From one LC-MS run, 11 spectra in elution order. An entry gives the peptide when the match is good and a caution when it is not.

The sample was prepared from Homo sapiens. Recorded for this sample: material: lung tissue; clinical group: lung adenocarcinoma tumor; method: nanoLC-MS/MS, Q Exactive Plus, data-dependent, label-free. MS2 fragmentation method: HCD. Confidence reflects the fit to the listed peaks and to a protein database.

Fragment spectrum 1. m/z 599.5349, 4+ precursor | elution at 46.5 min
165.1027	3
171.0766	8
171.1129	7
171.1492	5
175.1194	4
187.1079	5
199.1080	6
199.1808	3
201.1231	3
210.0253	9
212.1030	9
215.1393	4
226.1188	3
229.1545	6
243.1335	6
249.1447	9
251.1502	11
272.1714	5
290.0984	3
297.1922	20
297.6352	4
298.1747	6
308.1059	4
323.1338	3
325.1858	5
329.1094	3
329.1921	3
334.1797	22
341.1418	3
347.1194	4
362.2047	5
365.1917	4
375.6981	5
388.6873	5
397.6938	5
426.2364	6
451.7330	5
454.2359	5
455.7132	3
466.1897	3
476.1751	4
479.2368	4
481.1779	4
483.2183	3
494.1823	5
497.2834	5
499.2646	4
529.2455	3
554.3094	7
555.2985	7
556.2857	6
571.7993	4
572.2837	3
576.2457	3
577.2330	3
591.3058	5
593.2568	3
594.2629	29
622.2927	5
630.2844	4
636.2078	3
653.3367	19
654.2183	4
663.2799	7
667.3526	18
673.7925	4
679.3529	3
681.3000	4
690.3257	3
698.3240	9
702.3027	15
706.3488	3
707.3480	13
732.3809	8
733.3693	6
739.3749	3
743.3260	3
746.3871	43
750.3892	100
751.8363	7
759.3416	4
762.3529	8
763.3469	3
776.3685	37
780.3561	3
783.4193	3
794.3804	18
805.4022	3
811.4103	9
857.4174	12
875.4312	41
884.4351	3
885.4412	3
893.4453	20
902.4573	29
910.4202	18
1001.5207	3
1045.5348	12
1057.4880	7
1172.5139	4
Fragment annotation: 362.20 (y3 +NTK), 499.26 (y4 +H), 556.29 (y5 +G), 653.34 (y6 +P), 750.39 (y7 +P), 375.70 (y7++), 910.42 (y8 +C(cam)), 455.71 (y8++), 1057.49 (y9 +F), 529.25 (y9++), 1172.51 (y10 +D), 673.79 (y12++ +SS), 702.30 (y13++ +G), 751.84 (y14++ +V), 251.15 (b2 +LH), 365.19 (b3 +N), 479.24 (b4 +N), 594.26 (b5 +N(deam)), 297.64 (b5++), 707.35 (b6 +I), 794.38 (b7 +S), 397.69 (b7++), 893.45 (b8 +V), 732.38 (y7-H2O), 733.37 (y7-NH3), 743.33 (y14-NH3++), 577.23 (b5-NH3), 690.33 (b6-NH3), 776.37 (b7-H2O), 388.69 (b7-H2O++), 875.43 (b8-H2O), 679.35 (a6), 187.11 (int. SV), 201.12 (int. IS), 290.10 (int. SSD), 308.11 (int. FC(cam)), 347.12 (int. GSSD), 481.18 (int. HNNN(deam))
Likeliest peptide: LHNNN(deam)ISVVGSSDFC(cam)PPGHNTK (high) or LHNN(deam)NISVVGSSDFC(cam)PPGHNTK (very low)
Same sequence; the site is what is uncertain.
Formula: C101H155N31O35S; Theoretical neutral mass: 2394.1023 Da; Intensity explained: 51%; Source protein: Decorin (DCN, P07585); Residues: 299-320; Neutral mass: 2394.110 Da

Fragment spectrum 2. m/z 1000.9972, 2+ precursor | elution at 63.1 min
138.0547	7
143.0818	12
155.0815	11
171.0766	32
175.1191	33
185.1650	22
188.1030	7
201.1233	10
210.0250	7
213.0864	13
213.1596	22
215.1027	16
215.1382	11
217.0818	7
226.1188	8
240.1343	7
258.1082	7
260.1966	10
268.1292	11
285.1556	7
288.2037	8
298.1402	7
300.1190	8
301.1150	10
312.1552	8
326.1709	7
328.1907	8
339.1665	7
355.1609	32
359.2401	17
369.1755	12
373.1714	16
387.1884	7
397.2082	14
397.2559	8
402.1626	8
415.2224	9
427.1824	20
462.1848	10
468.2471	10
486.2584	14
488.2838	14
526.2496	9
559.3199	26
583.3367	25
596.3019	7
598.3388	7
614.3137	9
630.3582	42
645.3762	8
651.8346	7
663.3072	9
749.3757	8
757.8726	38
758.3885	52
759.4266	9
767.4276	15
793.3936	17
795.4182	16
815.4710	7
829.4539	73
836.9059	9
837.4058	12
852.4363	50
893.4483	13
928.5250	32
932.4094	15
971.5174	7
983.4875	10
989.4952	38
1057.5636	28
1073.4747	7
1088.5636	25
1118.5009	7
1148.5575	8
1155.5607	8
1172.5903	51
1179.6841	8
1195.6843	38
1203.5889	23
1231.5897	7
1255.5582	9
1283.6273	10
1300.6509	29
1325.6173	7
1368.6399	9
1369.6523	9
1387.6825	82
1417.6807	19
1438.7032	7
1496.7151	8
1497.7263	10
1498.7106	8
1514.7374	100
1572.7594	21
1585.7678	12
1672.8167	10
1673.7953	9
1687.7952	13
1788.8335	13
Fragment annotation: 175.12 (y1 +R), 288.20 (y2 +L), 359.24 (y3 +A), 488.28 (y4 +E), 559.32 (y5 +A), 630.36 (y6 +A), 829.45 (y8 +AQ), 928.53 (y9 +V), 1057.56 (y10 +E), 1172.59 (y11 +D), 1300.65 (y12 +Q), 1387.68 (y13 +S), 1572.76 (y15 +GQ), 1687.80 (y16 +D), 1788.83 (y17 +T), 213.16 (b2 +VL), 486.26 (b5 +TDG), 614.31 (b6 +Q), 1073.47 (b10), 1155.56 (y11-NH3), 1283.63 (y12-NH3), 1497.73 (y14-H2O), 1498.71 (y14-NH3), 749.38 (y14-H2O++), 468.25 (b5-H2O), 596.30 (b6-H2O), 185.17 (a2), 143.08 (int. AA), 215.14 (int. LT), 217.08 (int. TD), 301.12 (int. DGQ), 387.19 (int. LTDG), 402.16 (int. TDGQ)
Likeliest peptide: VLTDGQSQDEVAQAAEALR (very high)
Formula: C82H137N25O33; Theoretical neutral mass: 1999.9811 Da; Intensity explained: 40%; Source protein: Collagen alpha-6(VI) chain (COL6A6, A6NMZ7); Residues: 1108-1126; Neutral mass: 1999.980 Da

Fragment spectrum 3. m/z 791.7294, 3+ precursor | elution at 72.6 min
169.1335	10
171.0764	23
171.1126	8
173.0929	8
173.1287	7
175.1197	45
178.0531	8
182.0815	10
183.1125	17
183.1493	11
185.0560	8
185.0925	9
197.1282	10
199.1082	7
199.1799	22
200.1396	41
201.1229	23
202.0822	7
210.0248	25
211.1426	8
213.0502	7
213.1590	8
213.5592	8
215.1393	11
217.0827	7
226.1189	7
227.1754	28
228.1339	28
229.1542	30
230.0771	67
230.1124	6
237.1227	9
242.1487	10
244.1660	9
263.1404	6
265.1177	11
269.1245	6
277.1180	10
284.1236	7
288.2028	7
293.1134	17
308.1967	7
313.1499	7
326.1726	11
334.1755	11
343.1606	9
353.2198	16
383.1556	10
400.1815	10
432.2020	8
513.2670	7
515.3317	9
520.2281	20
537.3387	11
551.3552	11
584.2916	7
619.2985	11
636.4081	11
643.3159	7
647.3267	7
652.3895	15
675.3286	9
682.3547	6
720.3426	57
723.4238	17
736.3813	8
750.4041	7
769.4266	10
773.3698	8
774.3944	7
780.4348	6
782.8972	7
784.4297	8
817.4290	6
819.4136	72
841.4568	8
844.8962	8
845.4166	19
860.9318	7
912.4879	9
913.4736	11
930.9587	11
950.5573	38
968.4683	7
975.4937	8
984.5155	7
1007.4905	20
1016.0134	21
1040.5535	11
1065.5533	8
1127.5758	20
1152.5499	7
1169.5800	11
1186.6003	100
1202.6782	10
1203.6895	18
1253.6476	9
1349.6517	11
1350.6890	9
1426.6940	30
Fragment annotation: 175.12 (y1 +R), 520.23 (y4 +NC(cam)A), 619.30 (y5 +V), 720.34 (y6 +T), 819.41 (y7 +V), 975.49 (y9 +GV), 1186.60 (y11 +PN), 1349.65 (y12 +Y), 675.33 (y12++), 930.96 (y16++), 1016.01 (y18++ +GL), 230.08 (b2 +NN(deam)), 343.16 (b3 +L), 400.18 (b4 +G), 513.27 (b5 +L), 984.52 (b18++), 213.05 (b2-NH3), 383.16 (b4-NH3), 643.32 (b6-NH3), 1007.49 (b9-NH3), 1169.58 (b10-H2O), 202.08 (a2), 269.12 (int. PNG)
Likeliest peptide: NN(deam)LGLFINHYPNGVVTVNC(cam)AR (low) or N(deam)NLGLFINHYPNGVVTVNC(cam)AR (very low)
Same sequence; the site is what is uncertain.
Source protein: Periostin (POSTN, Q15063); Residues: 190-210; Neutral mass: 2372.166 Da

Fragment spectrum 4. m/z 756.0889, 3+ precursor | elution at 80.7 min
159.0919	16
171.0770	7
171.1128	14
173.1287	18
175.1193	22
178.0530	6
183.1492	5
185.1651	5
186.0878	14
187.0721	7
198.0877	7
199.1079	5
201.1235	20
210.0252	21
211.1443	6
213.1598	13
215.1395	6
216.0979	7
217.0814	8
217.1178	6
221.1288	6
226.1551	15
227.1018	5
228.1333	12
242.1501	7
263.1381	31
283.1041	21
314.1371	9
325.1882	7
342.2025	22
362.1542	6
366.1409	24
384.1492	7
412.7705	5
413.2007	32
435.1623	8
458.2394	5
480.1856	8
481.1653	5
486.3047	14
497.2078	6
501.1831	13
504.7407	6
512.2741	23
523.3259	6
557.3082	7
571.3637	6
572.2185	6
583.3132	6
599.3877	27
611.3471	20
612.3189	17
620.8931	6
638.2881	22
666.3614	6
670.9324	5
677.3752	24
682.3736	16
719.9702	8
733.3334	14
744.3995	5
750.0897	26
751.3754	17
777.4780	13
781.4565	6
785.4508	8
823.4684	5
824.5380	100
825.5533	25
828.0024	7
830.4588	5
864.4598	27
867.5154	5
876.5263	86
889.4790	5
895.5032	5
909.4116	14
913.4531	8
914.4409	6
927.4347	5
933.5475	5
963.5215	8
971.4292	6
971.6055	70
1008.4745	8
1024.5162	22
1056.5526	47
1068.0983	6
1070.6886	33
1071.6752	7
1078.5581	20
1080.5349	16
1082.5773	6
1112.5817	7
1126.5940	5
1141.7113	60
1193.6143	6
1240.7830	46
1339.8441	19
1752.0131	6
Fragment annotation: 175.12 (y1 +R), 599.39 (y5), 824.54 (y7 +PK), 412.77 (y7++), 971.61 (y8 +F), 486.30 (y8++), 1070.69 (y9 +V), 1141.71 (y10 +A), 571.36 (y10++), 1240.78 (y11 +V), 620.89 (y11++), 1339.84 (y12 +V), 719.97 (y13++ +V), 777.48 (y14++ +D), 828.00 (y15++ +T), 876.53 (y16++ +P), 933.55 (y17++ +N), 186.09 (b2 +QG), 867.52 (y16-H2O++), 283.10 (b3-NH3), 384.15 (b4-NH3), 497.21 (b5-H2O), 909.41 (b9-H2O), 1008.47 (b10-H2O), 750.09 (precursor-H2O+++), 171.11 (int. VA), 183.15 (int. PL-CO), 198.09 (int. NT-H2O), 199.11 (int. PT), 211.14 (int. PL), 215.14 (int. IT), 216.10 (int. NT), 217.08 (int. TD), 226.16 (int. PK), 314.14 (int. PTD), 413.20 (int. PTDV), 512.27 (int. PTDVV)
Likeliest peptide: QGNTNPTDVVVAVFPKPLITR (very high)
Formula: C102H168N28O30; Theoretical neutral mass: 2265.2481 Da; Intensity explained: 51%; Source protein: Neuropilin-1 (NRP1, O14786); Residues: 382-402; Neutral mass: 2265.245 Da

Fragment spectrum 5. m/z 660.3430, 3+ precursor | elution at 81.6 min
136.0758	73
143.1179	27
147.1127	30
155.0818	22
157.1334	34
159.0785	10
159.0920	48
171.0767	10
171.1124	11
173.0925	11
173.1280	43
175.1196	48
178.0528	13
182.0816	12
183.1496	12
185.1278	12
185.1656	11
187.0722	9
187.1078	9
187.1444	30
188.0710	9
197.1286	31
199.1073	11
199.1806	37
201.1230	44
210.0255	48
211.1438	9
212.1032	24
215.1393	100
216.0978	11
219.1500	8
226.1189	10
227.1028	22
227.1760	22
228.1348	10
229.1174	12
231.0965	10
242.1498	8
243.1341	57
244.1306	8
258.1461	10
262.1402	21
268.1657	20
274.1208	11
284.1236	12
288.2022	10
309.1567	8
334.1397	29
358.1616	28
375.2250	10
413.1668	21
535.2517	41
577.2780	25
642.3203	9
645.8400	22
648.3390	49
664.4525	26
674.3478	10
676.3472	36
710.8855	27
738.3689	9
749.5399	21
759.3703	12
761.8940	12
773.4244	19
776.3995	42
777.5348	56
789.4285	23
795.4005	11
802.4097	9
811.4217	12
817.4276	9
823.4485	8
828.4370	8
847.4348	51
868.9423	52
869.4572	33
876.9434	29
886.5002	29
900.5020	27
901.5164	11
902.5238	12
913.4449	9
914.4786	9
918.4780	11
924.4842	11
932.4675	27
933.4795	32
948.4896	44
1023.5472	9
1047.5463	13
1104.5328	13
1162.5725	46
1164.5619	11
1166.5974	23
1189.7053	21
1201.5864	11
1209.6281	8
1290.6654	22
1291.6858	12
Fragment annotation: 147.11 (y1 +K), 262.14 (y2 +D), 375.23 (y3 +I), 535.25 (y4 +C(cam)), 648.34 (y5 +I), 776.40 (y6 +Q), 847.43 (y7 +A), 948.49 (y8 +T), 1047.55 (y9 +V), 1162.57 (y10 +N(deam)), 1290.67 (y11 +K), 645.84 (y11++), 811.42 (y14++ +AFL), 868.94 (y15++ +D), 933.48 (y16++ +E), 243.13 (b2 +LE), 358.16 (b3 +D), 932.47 (b8), 244.13 (y2-H2O), 759.37 (y6-NH3), 914.48 (b8-H2O), 215.14 (a2), 334.14 (int. DAF)
Likeliest peptide: LEDAFLKN(deam)VTAQIC(cam)IDK (very high)
Formula: C87H143N21O29S; Theoretical neutral mass: 1978.0081 Da; Intensity explained: 34%; Source protein: Collagen alpha-1(VI) chain (COL6A1, P12109); Residues: 797-813; Neutral mass: 1978.007 Da

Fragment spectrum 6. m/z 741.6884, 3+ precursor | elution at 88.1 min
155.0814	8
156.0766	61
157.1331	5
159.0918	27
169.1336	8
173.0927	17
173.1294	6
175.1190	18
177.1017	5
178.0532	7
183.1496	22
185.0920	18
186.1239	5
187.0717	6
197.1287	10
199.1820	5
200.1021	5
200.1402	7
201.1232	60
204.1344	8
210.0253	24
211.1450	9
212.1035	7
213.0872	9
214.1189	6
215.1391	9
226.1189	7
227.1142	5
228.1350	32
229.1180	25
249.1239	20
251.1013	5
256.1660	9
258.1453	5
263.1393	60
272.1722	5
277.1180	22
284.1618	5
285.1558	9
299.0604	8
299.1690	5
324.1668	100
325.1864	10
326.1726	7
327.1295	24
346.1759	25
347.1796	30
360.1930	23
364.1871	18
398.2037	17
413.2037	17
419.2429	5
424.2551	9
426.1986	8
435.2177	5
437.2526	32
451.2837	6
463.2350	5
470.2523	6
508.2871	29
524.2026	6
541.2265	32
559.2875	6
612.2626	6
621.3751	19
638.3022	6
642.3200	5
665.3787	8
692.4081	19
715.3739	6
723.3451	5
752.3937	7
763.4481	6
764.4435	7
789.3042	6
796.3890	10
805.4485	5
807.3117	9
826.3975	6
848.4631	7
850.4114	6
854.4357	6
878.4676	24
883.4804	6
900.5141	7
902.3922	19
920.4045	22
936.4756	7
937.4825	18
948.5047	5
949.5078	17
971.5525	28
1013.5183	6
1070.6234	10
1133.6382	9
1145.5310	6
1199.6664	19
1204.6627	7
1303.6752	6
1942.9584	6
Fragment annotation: 156.08 (y1 +H), 227.11 (y2 +A), 324.17 (y3 +P), 437.25 (y4 +L), 508.29 (y5 +A), 621.38 (y6 +L), 692.41 (y7 +A), 763.45 (y8 +A), 878.47 (y9 +D), 1303.68 (y13), 229.12 (b2 +N(deam)I), 807.31 (b8), 920.40 (b9 +I), 419.24 (y4-H2O), 789.30 (b8-H2O), 902.39 (b9-H2O), 201.12 (a2), 256.17 (int. AAL), 326.17 (int. IPD), 327.13 (int. PDN), 426.20 (int. PDNV), 541.23 (int. PDNVD), 612.26 (int. PDNVDA)
Likeliest peptide: N(deam)ISDGFDGIPDNVDAALALPAH (very high)
Formula: C97H147N25O35; Theoretical neutral mass: 2222.0491 Da; Intensity explained: 38%; Source protein: Vitronectin (VTN, P04004); Residues: 242-263; Neutral mass: 2222.043 Da

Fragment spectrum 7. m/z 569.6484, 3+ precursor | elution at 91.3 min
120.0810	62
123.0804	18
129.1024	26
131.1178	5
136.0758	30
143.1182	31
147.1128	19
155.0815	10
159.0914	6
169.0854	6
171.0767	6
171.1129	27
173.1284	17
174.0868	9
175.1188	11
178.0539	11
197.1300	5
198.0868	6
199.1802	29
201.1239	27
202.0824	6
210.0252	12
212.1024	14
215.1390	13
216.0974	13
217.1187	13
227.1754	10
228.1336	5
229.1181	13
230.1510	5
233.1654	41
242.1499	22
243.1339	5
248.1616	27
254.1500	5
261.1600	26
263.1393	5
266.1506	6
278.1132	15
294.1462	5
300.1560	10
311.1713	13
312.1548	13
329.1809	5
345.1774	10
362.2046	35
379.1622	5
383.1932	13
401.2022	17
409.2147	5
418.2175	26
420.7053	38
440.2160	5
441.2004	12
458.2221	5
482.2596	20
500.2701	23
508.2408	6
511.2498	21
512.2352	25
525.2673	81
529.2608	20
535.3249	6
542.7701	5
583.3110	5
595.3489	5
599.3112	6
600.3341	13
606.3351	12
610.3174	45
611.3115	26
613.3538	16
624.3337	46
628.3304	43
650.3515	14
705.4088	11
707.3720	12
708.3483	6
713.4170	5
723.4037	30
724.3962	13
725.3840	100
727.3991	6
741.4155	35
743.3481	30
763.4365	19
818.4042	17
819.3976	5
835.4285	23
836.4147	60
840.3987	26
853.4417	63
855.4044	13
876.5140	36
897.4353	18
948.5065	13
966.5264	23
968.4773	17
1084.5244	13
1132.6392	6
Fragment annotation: 147.11 (y1 +K), 248.16 (y2 +T), 362.20 (y3 +N), 525.27 (y4 +Y), 263.14 (y4++), 624.33 (y5 +V), 725.38 (y6 +T), 853.44 (y7 +Q), 966.53 (y8 +I), 216.10 (b2 +QS), 329.18 (b3 +L), 458.22 (b4 +E), 529.26 (b5 +A), 628.33 (b6 +V), 741.42 (b7 +L), 129.10 (y1-H2O), 230.15 (y2-H2O), 345.18 (y3-NH3), 508.24 (y4-NH3), 707.37 (y6-H2O), 708.35 (y6-NH3), 835.43 (y7-H2O), 836.41 (y7-NH3), 418.22 (y7-H2O++), 948.51 (y8-H2O), 198.09 (b2-H2O), 311.17 (b3-H2O), 312.15 (b3-NH3), 440.22 (b4-H2O), 441.20 (b4-NH3), 511.25 (b5-H2O), 512.24 (b5-NH3), 610.32 (b6-H2O), 611.31 (b6-NH3), 723.40 (b7-H2O), 724.40 (b7-NH3), 600.33 (a6), 713.42 (a7), 143.12 (int. AV-CO), 171.11 (int. AV), 173.13 (int. SL-CO), 199.18 (int. LI-CO), 201.12 (int. SL), 215.14 (int. LE-CO), 227.18 (int. LI), 242.15 (int. IQ), 243.13 (int. LE), 278.11 (int. YN), 300.16 (int. EAV), 379.16 (int. YNT), 401.20 (int. SLEA), 136.08 (Y immonium)
Likeliest peptide: QSLEAVLIQTVYNTK (very high)
Formula: C76H127N19O25; Theoretical neutral mass: 1705.9251 Da; Intensity explained: 64%; Source protein: Basement membrane-specific heparan sulfate proteoglycan core protein (HSPG2, P98160); Residues: 687-701; Neutral mass: 1705.923 Da

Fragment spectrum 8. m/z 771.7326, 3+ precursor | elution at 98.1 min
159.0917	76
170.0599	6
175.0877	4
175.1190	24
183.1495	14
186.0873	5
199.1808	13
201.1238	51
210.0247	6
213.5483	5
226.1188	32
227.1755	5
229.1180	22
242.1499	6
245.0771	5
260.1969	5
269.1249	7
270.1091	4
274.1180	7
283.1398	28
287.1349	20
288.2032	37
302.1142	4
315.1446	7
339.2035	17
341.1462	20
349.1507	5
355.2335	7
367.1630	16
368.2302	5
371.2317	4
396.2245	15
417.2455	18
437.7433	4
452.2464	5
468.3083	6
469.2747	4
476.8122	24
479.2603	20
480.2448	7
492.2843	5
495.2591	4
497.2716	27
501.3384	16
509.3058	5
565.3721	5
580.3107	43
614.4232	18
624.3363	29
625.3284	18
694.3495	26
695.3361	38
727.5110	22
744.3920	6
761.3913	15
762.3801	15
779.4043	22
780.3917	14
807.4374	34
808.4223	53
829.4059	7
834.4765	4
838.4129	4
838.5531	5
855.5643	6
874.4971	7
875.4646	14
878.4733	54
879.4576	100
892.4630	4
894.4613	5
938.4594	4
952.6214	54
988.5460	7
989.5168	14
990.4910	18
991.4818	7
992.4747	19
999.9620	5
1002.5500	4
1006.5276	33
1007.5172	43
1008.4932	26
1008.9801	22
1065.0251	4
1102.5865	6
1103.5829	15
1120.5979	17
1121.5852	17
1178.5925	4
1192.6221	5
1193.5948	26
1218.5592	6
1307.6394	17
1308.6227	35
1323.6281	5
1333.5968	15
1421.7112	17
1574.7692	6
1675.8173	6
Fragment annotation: 175.12 (y1 +R), 288.20 (y2 +I), 417.25 (y3 +E), 580.31 (y4 +Y), 695.34 (y5 +N(deam)), 808.42 (y6 +L), 879.46 (y7 +A), 1007.52 (y8 +Q), 1193.59 (y9 +W), 1308.62 (y10 +D), 1421.71 (y11 +L), 186.09 (b2 +QG), 287.13 (b3 +T), 497.27 (b5 +PL), 779.40 (b8 +PAN), 1120.60 (b11 +ILD), 990.49 (y8-NH3), 495.26 (y8-H2O++), 269.12 (b3-H2O), 270.11 (b3-NH3), 367.16 (b4-NH3), 479.26 (b5-H2O), 480.24 (b5-NH3), 761.39 (b8-H2O), 762.38 (b8-NH3), 875.46 (b9-NH3), 988.55 (b10-NH3), 1102.59 (b11-H2O), 1103.58 (b11-NH3), 469.27 (a5), 199.18 (int. IL-CO), 201.12 (int. LD-CO), 227.18 (int. IL), 229.12 (int. LD), 274.12 (int. DW-CO), 283.14 (int. PAN), 302.11 (int. DW), 315.14 (int. WQ), 396.22 (int. LPAN), 509.31 (int. PANIL), 624.34 (int. PANILD), 159.09 (W immonium)
Likeliest peptide: QGTPLPANILDWQALN(deam)YEIR (very high)
Formula: C105H161N27O32; Theoretical neutral mass: 2312.1801 Da; Intensity explained: 57%; Source protein: Serum amyloid P-component (APCS, P02743); Residues: 193-212; Neutral mass: 2312.176 Da

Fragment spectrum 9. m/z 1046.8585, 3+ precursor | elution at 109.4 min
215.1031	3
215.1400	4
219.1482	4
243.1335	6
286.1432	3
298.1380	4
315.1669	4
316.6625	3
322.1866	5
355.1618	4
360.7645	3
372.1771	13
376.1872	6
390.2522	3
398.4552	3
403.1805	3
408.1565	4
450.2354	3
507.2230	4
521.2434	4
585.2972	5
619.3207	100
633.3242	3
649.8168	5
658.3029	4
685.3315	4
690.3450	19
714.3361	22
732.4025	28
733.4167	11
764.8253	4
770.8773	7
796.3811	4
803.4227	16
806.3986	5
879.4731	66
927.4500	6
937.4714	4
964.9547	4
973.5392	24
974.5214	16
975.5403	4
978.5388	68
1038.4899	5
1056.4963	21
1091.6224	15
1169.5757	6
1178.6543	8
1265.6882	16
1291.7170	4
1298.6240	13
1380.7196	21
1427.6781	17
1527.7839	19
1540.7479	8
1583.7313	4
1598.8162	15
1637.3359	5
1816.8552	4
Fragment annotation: 322.19 (y2 +FR), 619.32 (y5 +PAE), 732.40 (y6 +I), 879.47 (y7 +F), 978.54 (y8 +V), 1091.62 (y9 +L), 1178.65 (y10 +S), 1265.69 (y11 +S), 1380.72 (y12 +D), 1527.78 (y13 +F), 1598.82 (y14 +A), 927.45 (b10), 1056.50 (b11 +E), 1169.58 (b12 +L), 585.30 (b12++), 1298.62 (b13 +E), 649.82 (b13++), 1427.68 (b14 +E), 714.34 (b14++), 1540.75 (b15 +I), 770.88 (b15++), 806.40 (b16++ +A), 1038.49 (b11-H2O), 215.14 (int. EL-CO), 243.13 (int. EL), 298.14 (int. PAE), 372.18 (int. ELE), 403.18 (int. DSSL)
Likeliest peptide: AIGN(deam)KGADQAELEEIAFDSSLVFIPAEFR (low) or AIGNKGADQ(deam)AELEEIAFDSSLVFIPAEFR (low)
Same sequence; the site is what is uncertain.
Source protein: Collagen alpha-3(VI) chain (COL6A3, P12111); Residues: 581-609; Neutral mass: 3137.554 Da

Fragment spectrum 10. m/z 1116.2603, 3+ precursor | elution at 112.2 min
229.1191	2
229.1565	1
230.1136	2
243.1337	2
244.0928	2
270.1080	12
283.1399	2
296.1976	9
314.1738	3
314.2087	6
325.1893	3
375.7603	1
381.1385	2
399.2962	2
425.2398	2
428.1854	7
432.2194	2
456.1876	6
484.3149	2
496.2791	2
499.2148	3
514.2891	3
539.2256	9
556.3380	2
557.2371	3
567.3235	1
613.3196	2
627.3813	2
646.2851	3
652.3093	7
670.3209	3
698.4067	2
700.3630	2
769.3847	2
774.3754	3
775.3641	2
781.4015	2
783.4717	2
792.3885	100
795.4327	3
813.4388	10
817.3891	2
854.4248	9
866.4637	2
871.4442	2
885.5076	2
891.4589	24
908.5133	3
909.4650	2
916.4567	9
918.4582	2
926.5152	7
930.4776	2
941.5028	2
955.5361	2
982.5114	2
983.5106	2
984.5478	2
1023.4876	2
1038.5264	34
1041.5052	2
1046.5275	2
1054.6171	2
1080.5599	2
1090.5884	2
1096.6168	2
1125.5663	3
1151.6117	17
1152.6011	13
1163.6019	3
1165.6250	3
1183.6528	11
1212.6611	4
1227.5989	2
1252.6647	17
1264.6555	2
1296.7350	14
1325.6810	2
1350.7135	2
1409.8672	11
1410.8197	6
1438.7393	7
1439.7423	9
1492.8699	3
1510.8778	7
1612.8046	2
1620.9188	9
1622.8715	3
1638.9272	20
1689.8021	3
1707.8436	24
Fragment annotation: 792.39 (y7), 891.46 (y8 +V), 1038.53 (y9 +F), 1151.61 (y10 +L), 1252.66 (y11 +T), 1438.74 (y12 +W), 1707.84 (y15 +PGD), 854.42 (y15++), 918.46 (y16++ +Q), 314.21 (b3 +LSL), 556.34 (b5 +LE), 627.38 (b6 +A), 698.41 (b7 +A), 813.44 (b8 +D), 926.52 (b9 +L), 1054.62 (b10 +K), 1183.65 (b11 +E), 1296.74 (b12 +L), 1510.88 (b14 +LT), 1638.93 (b15 +Q), 774.38 (y7-H2O), 775.36 (y7-NH3), 296.20 (b3-H2O), 795.43 (b8-H2O), 908.51 (b9-H2O), 1492.87 (b14-H2O), 1620.92 (b15-H2O), 229.12 (int. DL), 230.11 (int. TQ), 243.13 (int. LE), 270.11 (int. PGD), 283.14 (int. QPG), 314.17 (int. LEA), 456.19 (int. PGDW), 484.31 (int. LKEL), 499.21 (int. PTNDA), 557.24 (int. PGDWT), 646.29 (int. PTNDAF), 670.32 (int. PGDWTL), 1439.74 (y12 iso1)
Likeliest peptide: LSLLEAADLKELLTQPGDWTLFVPTNDAFK with an M+1 precursor (high)
Formula: C155H241N35O47; Theoretical neutral mass: 3344.7544 Da; Intensity explained: 72%; Source protein: Periostin (POSTN, Q15063); Residues: 513-542; Neutral mass: 3345.759 Da (M+1 peak)

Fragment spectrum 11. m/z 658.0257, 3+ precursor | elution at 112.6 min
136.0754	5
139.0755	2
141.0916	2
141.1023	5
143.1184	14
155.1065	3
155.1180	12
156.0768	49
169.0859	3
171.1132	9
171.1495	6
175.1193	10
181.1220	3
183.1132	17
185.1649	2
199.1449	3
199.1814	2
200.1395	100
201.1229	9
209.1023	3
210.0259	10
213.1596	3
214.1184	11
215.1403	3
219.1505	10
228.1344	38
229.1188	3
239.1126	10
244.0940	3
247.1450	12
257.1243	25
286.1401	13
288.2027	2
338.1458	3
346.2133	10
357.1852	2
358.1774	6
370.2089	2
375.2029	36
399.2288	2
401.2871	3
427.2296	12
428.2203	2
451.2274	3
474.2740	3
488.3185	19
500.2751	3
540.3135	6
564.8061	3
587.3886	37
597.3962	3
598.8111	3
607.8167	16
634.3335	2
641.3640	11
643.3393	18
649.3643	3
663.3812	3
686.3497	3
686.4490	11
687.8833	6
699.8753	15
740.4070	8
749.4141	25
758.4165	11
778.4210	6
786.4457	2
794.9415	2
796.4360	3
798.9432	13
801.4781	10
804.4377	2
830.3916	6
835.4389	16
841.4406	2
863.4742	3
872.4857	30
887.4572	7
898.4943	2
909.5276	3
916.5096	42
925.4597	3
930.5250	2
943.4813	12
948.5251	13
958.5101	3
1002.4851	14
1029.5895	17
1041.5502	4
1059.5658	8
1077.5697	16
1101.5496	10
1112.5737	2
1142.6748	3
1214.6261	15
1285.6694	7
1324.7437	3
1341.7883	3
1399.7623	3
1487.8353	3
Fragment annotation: 156.08 (y1 +H), 257.12 (y2 +T), 370.21 (y3 +L), 427.23 (y4 +G), 214.12 (y4++), 540.31 (y5 +L), 641.36 (y6 +T), 778.42 (y7 +H), 835.44 (y8 +G), 948.53 (y9 +I), 1077.57 (y10 +E), 1214.63 (y11 +H), 607.82 (y11++), 1285.67 (y12 +A), 643.34 (y12++), 699.88 (y13++ +L), 749.41 (y14++ +V), 798.94 (y15++ +V), 872.49 (y16++ +F), 228.13 (b2 +NL), 375.20 (b3 +F), 474.27 (b4 +V), 239.11 (y2-H2O), 930.53 (y9-H2O), 1059.57 (y10-H2O), 598.81 (y11-H2O++), 634.33 (y12-H2O++), 740.41 (y14-H2O++), 863.47 (y16-H2O++), 358.18 (b3-NH3), 200.14 (a2), 143.12 (int. IG-CO), 171.11 (int. IG), 171.15 (int. VV-CO), 185.16 (int. VL-CO), 199.14 (int. VV), 209.10 (int. AH), 213.16 (int. VL), 215.14 (int. TL), 219.15 (int. FV-CO), 247.15 (int. FV), 338.15 (int. AHE), 346.21 (int. FVV), 451.23 (int. LAHE)
Likeliest peptide: NLFVVLAHEIGHTLGLTH with an M+1 precursor (high)
Formula: C91H143N25O24; Theoretical neutral mass: 1970.0738 Da; Intensity explained: 62%; Source protein: Matrix metalloproteinase-28 (MMP28, Q9H239); Residues: 233-250; Neutral mass: 1971.055 Da (M+1 peak)